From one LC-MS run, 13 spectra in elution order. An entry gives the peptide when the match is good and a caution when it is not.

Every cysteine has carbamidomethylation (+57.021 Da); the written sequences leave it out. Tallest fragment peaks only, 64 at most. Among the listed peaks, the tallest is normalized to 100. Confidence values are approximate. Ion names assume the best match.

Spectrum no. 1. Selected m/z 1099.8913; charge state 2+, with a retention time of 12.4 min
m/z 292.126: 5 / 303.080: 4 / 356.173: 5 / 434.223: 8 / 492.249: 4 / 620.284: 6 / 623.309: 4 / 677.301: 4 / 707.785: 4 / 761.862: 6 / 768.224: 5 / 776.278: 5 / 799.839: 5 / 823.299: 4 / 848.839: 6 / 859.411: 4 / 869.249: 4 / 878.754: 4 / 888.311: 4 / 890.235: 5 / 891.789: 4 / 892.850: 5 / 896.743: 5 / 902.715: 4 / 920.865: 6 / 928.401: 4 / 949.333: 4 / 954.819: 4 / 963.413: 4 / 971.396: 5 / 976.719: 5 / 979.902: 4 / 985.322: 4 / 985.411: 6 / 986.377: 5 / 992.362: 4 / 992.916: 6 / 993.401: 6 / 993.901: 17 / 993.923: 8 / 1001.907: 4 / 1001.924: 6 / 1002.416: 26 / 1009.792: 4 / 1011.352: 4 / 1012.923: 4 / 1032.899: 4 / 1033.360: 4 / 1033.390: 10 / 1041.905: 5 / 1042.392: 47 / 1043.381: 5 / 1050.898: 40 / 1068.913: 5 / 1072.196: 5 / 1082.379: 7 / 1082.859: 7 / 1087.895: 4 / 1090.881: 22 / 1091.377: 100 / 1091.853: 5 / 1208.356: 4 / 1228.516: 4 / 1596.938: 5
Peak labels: y4 at 434.223 | y6 +EG at 620.284 | b2 +QY at 292.126 | y8-H2O at 859.411 | y14-H2O++ at 823.299 | y15-NH3++ at 888.311 | precursor-H3PO4++ at 1050.898 | precursor-H2O++ at 1090.881 | precursor-NH3++ at 1091.377
Proposed sequence: QYDEDGHT(+79.97)S(+79.97)EEKEGDATK
Certainty: 0.20
Competing matches: QY(+79.97)DEDGHTS(+79.97)EEKEGDATK (prob. 0.20); QY(+79.97)DEDGHT(+79.97)SEEKEGDATK (prob. 0.10); QYDEDGHTS(+79.97)EEKEGDAT(+79.97)K (prob. 0.05)
The doubt is over which residue is modified.

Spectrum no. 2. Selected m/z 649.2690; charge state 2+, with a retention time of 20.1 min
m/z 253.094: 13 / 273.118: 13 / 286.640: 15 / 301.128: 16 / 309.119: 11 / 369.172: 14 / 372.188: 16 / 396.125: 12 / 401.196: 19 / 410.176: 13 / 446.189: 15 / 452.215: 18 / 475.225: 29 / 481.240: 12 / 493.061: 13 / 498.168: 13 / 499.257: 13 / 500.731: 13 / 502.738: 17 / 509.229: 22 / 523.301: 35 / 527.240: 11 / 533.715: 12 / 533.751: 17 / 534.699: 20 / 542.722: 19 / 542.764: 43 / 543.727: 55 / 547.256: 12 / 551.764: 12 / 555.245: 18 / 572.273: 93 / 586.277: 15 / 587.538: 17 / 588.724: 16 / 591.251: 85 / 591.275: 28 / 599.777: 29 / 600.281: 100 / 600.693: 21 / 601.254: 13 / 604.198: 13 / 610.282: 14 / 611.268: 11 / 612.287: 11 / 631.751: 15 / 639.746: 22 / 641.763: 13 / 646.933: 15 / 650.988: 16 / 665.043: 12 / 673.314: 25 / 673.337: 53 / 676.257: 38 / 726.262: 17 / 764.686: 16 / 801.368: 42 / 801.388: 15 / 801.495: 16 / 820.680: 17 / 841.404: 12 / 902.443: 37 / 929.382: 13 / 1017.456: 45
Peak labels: y5 at 475.225 | y6 +P at 572.273 | y6++ at 286.640 | y7 +T at 673.337 | y8 +Q at 801.388 | y8++ at 401.196 | y9 +T at 902.443 | y10 +D at 1017.456 | y10++ at 509.229 | b6 at 726.262 | y2-NH3 at 273.118 | y6-NH3 at 555.245 | b5-H3PO4 at 527.240 | a2 at 253.094 | precursor-H3PO4++ at 600.281 | DTQT internal at 446.189
Proposed sequence: S(+79.97)IDTQTPGGADR
Certainty: 0.99
Precursor error: -8.7 ppm | Order not fixed by the main ion series: S1-I2, G8-R12

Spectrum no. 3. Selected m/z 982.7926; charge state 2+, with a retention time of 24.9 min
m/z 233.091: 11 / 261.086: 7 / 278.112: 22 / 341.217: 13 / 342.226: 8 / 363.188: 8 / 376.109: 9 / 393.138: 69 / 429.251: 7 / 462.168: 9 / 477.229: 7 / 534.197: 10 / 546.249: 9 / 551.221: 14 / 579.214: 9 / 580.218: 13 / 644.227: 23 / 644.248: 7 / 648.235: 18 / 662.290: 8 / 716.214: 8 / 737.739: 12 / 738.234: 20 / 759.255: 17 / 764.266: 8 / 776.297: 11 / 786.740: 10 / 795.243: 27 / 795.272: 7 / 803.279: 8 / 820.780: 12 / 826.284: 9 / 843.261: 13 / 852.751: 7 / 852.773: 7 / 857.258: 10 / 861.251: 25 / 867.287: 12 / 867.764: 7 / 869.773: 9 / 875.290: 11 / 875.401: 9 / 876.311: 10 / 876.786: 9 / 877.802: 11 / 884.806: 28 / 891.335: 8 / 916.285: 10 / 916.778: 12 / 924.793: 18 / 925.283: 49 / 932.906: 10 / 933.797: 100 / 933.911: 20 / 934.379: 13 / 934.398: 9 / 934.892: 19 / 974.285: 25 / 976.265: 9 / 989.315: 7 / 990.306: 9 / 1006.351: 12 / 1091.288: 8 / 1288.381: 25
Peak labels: y3 +ESK at 363.188 | y4 +N at 477.229 | y5 +S(+79.97) at 644.227 | y6 +D at 759.255 | y8 +DD at 989.315 | b2 +YN at 278.112 | b3 +D at 393.138 | b4 +W at 579.214 | b6 +S(+79.97)D at 861.251 | b7 +D at 976.265 | b8 +D at 1091.288 | y5-H3PO4 at 546.249 | y7-H3PO4 at 776.297 | y7-NH3 at 857.258 | y8-H3PO4 at 891.335 | y9-H3PO4 at 1006.351 | y11-H3PO4 at 1288.381 | y12-H3PO4++ at 737.739 | y13-H3PO4++ at 795.243 | b2-NH3 at 261.086 | b3-NH3 at 376.109 | b5-H3PO4 at 648.235 | a4 at 551.221 | precursor-H3PO4++ at 933.797 | precursor-NH3++ at 974.285 | y12-H3PO4++ 13C at 738.234
Proposed sequence: YNDWS(+79.97)DDDDDS(+79.97)NESK
Certainty: 0.90
Competing matches: YNDWS(+79.97)DDDDDSNES(+79.97)K (prob. 0.05)
The doubt is over which residue is modified.
Precursor error: +1.8 ppm | Order not fixed by the main ion series: Y1-N2, S5-D6, E13-K15

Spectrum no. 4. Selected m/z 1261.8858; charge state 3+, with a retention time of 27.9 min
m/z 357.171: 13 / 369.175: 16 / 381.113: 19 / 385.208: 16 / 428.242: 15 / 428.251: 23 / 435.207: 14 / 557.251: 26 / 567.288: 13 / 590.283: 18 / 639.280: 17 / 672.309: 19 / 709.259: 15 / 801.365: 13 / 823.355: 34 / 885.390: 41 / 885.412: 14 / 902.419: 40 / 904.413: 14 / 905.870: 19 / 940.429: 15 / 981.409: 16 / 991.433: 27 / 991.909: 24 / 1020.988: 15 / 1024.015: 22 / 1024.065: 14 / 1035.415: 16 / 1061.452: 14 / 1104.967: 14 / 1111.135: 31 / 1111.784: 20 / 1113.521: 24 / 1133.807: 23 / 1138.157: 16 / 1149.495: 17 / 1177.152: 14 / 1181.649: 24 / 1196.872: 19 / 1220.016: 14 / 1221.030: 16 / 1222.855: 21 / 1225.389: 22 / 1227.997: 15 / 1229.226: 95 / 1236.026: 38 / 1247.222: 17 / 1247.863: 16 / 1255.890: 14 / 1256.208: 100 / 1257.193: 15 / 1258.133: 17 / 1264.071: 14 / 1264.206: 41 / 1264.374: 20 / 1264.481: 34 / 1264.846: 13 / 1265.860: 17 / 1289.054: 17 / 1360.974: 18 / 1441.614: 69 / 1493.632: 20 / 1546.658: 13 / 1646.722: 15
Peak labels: y26++ at 1441.614 | b4 at 385.208 | b7 +ASE at 672.309 | b8 +E at 801.365 | b9 +T at 902.419 | b21-H2O++ at 1020.988 | b23-NH3++ at 1113.521 | precursor-H3PO4+++ at 1229.226 | precursor-H2O+++ at 1255.890 | precursor-NH3+++ at 1256.208
Proposed sequence: VGVEASEETPQTSSSSARPGTPSDHQSQEAS(+79.97)QFER
Certainty: 0.10
Competing matches: VGVEASEETPQTSSSSARPGTPSDHQS(+79.97)QEASQFER (prob. 0.10); VGVEASEETPQTSSSSARPGT(+79.97)PSDHQSQEASQFER (prob. 0.05); VGVEASEETPQTS(+79.97)SSSARPGTPSDHQSQEASQFER (prob. 0.05)
The doubt is over which residue is modified.

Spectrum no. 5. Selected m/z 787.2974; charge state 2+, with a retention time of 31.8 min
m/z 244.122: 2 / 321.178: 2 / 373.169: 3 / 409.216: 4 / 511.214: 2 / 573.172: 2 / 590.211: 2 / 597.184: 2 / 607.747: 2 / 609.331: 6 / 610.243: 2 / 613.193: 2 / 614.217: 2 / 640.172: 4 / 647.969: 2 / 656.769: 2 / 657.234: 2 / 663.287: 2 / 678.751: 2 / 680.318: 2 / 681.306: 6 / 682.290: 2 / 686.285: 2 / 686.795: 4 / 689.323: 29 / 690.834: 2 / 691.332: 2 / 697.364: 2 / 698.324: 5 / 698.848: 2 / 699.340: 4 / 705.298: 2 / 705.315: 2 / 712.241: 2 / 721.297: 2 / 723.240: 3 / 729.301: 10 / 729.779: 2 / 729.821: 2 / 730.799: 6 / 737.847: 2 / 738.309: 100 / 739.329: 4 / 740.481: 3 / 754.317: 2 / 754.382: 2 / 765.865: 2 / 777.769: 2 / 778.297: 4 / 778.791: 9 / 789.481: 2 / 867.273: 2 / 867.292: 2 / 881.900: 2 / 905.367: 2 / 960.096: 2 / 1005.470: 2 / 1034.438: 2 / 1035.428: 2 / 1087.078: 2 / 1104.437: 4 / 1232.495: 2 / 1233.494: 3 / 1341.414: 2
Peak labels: y3 +FSR at 409.216 | y5 +SL at 609.331 | y13++ at 729.779 | b3 +DKE at 373.169 | b5 +S(+79.97)G at 597.184 | y12-H3PO4 at 1232.495 | b9-H3PO4 at 867.292 | precursor-H3PO4++ at 738.309 | precursor-H2O++ at 778.297 | y12-H3PO4 13C at 1233.494
Proposed sequence: DKES(+79.97)GGS(+79.97)GSSLFSR
Certainty: 0.55
Competing matches: DKES(+79.97)GGSGS(+79.97)SLFSR (prob. 0.40)
The doubt is over which residue is modified.

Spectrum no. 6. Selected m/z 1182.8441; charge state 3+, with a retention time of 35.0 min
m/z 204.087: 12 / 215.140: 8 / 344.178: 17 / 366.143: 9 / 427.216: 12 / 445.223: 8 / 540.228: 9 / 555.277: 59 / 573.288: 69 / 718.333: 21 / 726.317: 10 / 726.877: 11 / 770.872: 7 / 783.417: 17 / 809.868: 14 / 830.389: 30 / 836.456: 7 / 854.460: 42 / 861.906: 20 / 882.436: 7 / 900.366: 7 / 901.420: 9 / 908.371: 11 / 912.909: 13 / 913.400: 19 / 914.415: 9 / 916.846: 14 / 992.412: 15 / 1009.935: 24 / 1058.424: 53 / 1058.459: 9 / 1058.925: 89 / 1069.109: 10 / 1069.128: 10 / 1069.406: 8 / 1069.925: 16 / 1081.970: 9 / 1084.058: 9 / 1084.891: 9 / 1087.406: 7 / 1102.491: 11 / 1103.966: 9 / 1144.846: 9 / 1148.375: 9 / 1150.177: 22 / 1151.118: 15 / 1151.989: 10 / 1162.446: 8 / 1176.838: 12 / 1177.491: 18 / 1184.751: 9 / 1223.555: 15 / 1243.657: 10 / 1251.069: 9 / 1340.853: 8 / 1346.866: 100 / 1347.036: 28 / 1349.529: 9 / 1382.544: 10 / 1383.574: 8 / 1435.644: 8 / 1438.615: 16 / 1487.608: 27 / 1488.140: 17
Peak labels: y15++ at 809.868 | y24++ at 1347.036 | y25++ +A at 1382.544 | y27++ +PL at 1487.608 | b2 +TL at 215.140 | b3 +E at 344.178 | b4 +T at 445.223 | b5 +Q at 573.288 | b7 +PL at 783.417 | b8 +A at 854.460 | y21-H2O++ at 1151.989 | y27-H3PO4++ at 1438.615 | b4-H2O at 427.216 | b5-H2O at 555.277 | b8-H2O at 836.456 | precursor-H3PO4+++ at 1150.177 | precursor-H2O+++ at 1176.838
Proposed sequence: TLETQPLAPDCCPSDQDPAPAHPSPHAS(+79.97)PMNK
Certainty: 0.35
Competing matches: TLETQPLAPDCCPSDQDPAPAHPS(+79.97)PHASPMNK (prob. 0.25)
The doubt is over which residue is modified.

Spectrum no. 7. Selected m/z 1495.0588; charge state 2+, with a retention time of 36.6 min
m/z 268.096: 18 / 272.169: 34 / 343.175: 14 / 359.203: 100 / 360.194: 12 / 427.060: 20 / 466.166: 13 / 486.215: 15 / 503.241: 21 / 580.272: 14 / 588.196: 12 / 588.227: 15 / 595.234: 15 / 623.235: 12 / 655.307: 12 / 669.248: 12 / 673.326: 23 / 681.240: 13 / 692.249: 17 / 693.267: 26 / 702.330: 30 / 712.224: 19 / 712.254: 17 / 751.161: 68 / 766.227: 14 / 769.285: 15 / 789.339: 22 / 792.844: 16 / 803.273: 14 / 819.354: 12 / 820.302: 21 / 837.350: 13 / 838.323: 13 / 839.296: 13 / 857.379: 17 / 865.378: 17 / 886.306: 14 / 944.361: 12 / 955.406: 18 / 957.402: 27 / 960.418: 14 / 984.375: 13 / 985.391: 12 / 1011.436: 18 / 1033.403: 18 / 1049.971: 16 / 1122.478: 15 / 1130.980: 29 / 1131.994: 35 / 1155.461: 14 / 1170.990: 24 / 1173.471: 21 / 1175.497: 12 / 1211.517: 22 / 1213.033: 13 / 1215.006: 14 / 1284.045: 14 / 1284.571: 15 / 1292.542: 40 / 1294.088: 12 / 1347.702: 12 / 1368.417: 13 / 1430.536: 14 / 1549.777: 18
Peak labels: no assignments
Proposed sequence: no peptide assigned

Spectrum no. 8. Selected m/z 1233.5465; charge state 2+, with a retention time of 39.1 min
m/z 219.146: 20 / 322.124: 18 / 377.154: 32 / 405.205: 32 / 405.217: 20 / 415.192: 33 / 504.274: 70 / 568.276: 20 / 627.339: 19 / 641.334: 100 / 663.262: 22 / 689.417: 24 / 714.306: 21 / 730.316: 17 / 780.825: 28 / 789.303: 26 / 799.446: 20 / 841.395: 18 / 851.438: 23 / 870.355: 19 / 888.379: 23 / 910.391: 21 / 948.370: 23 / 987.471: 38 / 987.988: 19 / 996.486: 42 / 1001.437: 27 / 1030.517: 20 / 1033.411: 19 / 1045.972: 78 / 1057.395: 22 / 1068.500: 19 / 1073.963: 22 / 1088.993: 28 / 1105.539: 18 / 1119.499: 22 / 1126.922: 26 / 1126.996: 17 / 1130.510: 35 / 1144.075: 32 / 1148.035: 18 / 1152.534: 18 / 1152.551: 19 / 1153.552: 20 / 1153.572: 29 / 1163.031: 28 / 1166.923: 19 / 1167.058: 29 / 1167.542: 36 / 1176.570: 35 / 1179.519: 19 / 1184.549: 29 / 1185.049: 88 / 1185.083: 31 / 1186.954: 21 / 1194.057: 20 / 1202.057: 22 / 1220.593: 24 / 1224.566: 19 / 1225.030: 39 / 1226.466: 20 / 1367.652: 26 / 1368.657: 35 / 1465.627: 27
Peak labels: y3 +TER at 405.205 | y4 +V at 504.274 | y5 +H at 641.334 | y12 at 1465.627 | b4 at 377.154 | b8 at 789.303 | b9 +V at 888.379 | b11 +LE at 1130.510 | y12-H3PO4 at 1367.652 | y18-H3PO4++ at 996.486 | y20-H3PO4++ at 1105.539 | b9-H2O at 870.355 | precursor-H3PO4++ at 1184.549 | precursor-NH3++ at 1225.030 | y12-H3PO4 13C at 1368.657
Proposed sequence: GTAM(+15.99)PGEEVLESS(+79.97)QEALHVTER
Certainty: 0.70
Competing matches: GTAM(+15.99)PGEEVLES(+79.97)SQEALHVTER (prob. 0.20)
The doubt is over which residue is modified.

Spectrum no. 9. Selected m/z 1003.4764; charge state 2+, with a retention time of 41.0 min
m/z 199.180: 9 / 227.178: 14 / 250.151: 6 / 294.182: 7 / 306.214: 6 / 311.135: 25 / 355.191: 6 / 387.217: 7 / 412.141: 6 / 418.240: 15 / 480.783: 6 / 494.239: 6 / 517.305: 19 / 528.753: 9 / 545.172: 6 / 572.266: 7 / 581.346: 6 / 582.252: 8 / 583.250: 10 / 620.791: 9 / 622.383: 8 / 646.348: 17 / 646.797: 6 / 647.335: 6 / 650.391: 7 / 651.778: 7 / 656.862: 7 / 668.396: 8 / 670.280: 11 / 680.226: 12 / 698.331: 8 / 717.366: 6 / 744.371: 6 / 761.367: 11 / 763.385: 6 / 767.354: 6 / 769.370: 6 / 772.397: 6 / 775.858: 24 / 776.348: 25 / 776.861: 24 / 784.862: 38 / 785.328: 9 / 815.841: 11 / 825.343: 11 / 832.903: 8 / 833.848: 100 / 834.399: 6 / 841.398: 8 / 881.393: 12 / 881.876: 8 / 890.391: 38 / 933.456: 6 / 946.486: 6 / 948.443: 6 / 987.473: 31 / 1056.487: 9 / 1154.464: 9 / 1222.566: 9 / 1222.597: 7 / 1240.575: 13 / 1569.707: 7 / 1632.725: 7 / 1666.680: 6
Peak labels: y3 +KDR at 418.240 | y4 +V at 517.305 | y5 +E at 646.348 | y6 +D at 761.367 | y8 +PE at 987.473 | y9 +S(+79.97) at 1154.464 | y14++ at 785.328 | y15 +P at 1666.680 | y15++ at 833.848 | y16++ +L at 890.391 | b2 +LL at 227.178 | b7 at 668.396 | y9-H3PO4 at 1056.487 | y9-H3PO4++ at 528.753 | y10-H3PO4++ at 572.266 | y11-H3PO4 at 1240.575 | y11-H3PO4++ at 620.791 | y15-H3PO4++ at 784.862 | y15-NH3++ at 825.343 | y16-H3PO4++ at 841.398 | y16-H2O++ at 881.393 | y16-NH3++ at 881.876 | b7-H2O at 650.391 | a2 at 199.180 | PEDEVK internal at 698.331
Proposed sequence: LLLPGSSPSS(+79.97)PEDEVKDR
Certainty: 0.98
Precursor error: -1.1 ppm | Order not fixed by the main ion series: G5-S7, P8-S9, P11-E12, K16-R18

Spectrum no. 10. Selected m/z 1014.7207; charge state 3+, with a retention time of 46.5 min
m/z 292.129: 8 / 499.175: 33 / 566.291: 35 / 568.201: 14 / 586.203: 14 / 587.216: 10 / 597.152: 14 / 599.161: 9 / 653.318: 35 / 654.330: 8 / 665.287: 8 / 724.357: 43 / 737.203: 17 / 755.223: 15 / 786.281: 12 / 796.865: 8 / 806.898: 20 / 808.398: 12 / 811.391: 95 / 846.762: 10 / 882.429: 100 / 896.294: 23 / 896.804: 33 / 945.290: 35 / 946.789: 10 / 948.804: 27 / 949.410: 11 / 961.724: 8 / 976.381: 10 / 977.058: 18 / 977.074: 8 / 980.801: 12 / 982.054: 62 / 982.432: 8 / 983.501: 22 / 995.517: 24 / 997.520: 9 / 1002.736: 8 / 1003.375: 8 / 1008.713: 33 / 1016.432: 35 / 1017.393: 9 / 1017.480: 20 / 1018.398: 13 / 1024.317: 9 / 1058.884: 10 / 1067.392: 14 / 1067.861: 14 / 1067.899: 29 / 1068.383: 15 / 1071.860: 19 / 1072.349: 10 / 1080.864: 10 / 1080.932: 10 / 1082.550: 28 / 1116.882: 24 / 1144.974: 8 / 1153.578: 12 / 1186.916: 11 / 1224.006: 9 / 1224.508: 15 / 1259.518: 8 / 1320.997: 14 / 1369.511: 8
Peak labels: y6 at 566.291 | y7 +S at 653.318 | y8 +A at 724.357 | y9 +S at 811.391 | y10 +A at 882.429 | y11 +L at 995.517 | y12 +S at 1082.550 | y13 +A at 1153.578 | y28+++ at 976.381 | b5 at 597.152 | b7 +SA at 755.223 | b16++ at 945.290 | b17++ +A at 980.801 | b18++ +S at 1024.317 | b19++ +L at 1080.864 | b26++ at 1369.511 | b5-H3PO4 at 499.175 | b6-H3PO4 at 586.203 | b7-H2O at 737.203 | b8-H3PO4 at 786.281 | b15-H3PO4++ at 846.762 | b16-H3PO4++ at 896.294 | b19-H2O++ at 1071.860 | b19-NH3++ at 1072.349 | b20-H3PO4++ at 1067.392 | b22-NH3++ at 1186.916 | precursor-H3PO4+++ at 982.054 | precursor-H2O+++ at 1008.713 | b20-H3PO4++ 13C at 1067.899
Proposed sequence: DS(+79.97)QDASAEQS(+79.97)DHDDEVASLASASGGFGTK
Certainty: 0.95
Precursor error: -1.5 ppm | Order not fixed by the main ion series: S2-A5, S6-A7, E8-V16, G24-F26, G27-K29

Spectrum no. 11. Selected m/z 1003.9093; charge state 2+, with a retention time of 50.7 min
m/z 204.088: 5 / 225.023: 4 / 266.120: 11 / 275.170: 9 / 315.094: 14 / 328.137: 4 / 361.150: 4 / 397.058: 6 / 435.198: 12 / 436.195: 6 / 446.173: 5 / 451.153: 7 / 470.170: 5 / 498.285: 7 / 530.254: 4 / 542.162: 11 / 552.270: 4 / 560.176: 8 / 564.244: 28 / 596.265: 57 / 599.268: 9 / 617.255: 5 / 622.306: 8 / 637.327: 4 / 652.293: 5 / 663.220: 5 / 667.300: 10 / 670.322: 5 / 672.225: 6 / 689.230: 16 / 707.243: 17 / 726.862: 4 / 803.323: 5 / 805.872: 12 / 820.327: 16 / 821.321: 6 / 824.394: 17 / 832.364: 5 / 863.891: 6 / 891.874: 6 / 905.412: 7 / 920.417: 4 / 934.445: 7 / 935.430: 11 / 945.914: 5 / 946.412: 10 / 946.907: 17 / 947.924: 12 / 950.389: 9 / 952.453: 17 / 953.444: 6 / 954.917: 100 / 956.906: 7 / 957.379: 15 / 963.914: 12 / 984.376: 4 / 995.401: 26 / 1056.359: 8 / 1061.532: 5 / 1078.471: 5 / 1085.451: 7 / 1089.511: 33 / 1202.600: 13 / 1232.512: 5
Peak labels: y2 +QK at 275.170 | y3 +C at 435.198 | y4 +E at 564.244 | y6 +FI at 824.394 | y7 +Q at 952.453 | y8 +H at 1089.511 | y9 +I at 1202.600 | y12++ +CTF at 805.872 | y15++ +GGD at 920.417 | b2 +S(+79.97)G at 225.023 | y7-H2O at 934.445 | y7-NH3 at 935.430 | b6-H3PO4 at 560.176 | b7-H3PO4 at 707.243 | b8-H3PO4 at 820.327 | b9-H3PO4 at 957.379 | b10-H3PO4 at 1085.451 | b11-H3PO4 at 1232.512 | precursor-H3PO4++ at 954.917 | precursor-NH3++ at 995.401
Proposed sequence: S(+79.97)GGDCTFIHQFIECQK
Certainty: 0.95
Precursor error: -1.1 ppm | Order not fixed by the main ion series: G3-D4, C5-F7, F11-I12, Q15-K16

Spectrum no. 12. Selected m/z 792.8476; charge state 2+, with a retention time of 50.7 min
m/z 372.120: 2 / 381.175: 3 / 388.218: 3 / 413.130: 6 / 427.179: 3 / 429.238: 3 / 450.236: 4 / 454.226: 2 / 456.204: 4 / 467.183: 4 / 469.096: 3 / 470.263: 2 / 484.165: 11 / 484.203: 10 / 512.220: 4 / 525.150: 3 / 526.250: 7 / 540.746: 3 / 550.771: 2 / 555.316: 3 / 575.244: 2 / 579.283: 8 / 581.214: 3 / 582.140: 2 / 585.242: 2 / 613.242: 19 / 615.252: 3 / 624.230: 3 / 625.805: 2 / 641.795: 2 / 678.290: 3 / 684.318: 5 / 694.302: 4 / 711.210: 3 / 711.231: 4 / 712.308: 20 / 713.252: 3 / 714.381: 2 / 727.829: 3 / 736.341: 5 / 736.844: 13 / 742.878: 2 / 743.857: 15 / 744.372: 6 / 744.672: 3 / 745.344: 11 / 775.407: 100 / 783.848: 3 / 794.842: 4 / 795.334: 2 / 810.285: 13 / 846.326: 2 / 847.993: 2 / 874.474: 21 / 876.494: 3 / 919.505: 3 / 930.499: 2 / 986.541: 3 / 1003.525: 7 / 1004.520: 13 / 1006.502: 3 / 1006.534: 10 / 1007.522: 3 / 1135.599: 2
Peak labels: y4 at 579.283 | y6 +PV at 775.407 | y7 +V at 874.474 | y8 +E at 1003.525 | b4 at 469.096 | b6 +LE at 711.231 | b7 +V at 810.285 | y7-NH3++ at 429.238 | b5-H3PO4 at 484.203 | b6-H3PO4 at 613.242 | b7-H3PO4 at 712.308 | precursor-H3PO4++ at 743.857 | precursor-H2O++ at 783.848 | PVEQ internal at 454.226
Proposed sequence: GEDS(+79.97)LEVPVEQFR
Certainty: 0.90
Precursor error: -3.9 ppm | Order not fixed by the main ion series: G1-S4, P8-V9, E10-R13

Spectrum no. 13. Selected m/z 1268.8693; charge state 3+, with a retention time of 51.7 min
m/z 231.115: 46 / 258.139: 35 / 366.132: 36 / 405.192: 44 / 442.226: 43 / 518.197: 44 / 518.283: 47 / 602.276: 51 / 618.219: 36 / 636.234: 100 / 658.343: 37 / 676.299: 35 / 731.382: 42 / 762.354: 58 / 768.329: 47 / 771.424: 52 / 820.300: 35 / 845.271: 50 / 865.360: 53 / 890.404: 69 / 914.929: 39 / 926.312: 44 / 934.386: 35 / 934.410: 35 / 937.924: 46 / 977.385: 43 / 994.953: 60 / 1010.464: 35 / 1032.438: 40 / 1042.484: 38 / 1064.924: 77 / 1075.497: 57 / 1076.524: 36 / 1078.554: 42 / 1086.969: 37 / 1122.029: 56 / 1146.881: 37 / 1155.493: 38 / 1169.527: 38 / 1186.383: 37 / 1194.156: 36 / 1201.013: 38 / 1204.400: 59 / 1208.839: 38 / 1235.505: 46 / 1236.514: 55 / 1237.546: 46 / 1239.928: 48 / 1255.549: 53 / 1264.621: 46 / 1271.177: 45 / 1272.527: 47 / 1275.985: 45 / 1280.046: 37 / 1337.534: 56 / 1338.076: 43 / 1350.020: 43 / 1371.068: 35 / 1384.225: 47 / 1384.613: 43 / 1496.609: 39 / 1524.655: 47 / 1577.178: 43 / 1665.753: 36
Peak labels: y3 +EEK at 405.192 | y4 +L at 518.283 | y6 +ED at 762.354 | y7 +Q at 890.404 | y9 +GQ at 1075.497 | y10++ +Q at 602.276 | y17++ at 937.924 | b6 at 636.234 | b8 +PS at 820.300 | y20-NH3++ at 1086.969 | y23-NH3++ at 1237.546 | y25-H2O++ at 1371.068 | b6-H2O at 618.219
Proposed sequence: STASECPSLLS(+79.97)TTAEDSLGGDVVDEQGQQEDLEEK
Certainty: 0.40
Competing matches: S(+79.97)TASECPSLLSTTAEDSLGGDVVDEQGQQEDLEEK (prob. 0.15); STASECPS(+79.97)LLSTTAEDSLGGDVVDEQGQQEDLEEK (prob. 0.10); STASECPSLLSTTAEDS(+79.97)LGGDVVDEQGQQEDLEEK (prob. 0.10)
The doubt is over which residue is modified.

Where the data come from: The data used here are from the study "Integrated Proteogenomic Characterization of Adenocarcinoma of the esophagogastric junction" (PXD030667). The sample originates from Homo sapiens. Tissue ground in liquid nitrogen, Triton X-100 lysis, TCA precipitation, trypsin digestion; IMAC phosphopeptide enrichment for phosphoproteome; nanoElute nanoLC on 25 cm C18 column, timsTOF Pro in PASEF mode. Cleavage enzyme: trypsin.